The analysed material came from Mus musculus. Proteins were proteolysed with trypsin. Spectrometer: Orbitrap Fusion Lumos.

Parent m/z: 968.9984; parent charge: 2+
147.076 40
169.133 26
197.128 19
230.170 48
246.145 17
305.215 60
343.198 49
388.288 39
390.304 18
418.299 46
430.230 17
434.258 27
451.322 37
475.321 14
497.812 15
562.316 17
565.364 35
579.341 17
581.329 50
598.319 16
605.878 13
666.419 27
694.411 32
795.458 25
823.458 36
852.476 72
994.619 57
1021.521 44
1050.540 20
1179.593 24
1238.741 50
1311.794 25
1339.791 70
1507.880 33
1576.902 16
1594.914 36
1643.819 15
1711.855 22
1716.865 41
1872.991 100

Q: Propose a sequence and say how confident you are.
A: [TMTpro]-LM[Dioxidation]IEM[Oxidation]DGTENK[TMTpro] [0.90]

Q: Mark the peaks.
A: 305.22 -> tag ion, 390.30 -> a1, 418.30 -> b1, 451.32 -> y1, 565.36 -> y2, 581.33 -> b2, 666.42 -> a3, 694.41 -> b3, 795.46 -> y4, 823.46 -> b4, 852.48 -> y5, 1021.52 -> b6-CH4SO, 1050.54 -> y7-CH4SO, 1179.59 -> b8-CH4SO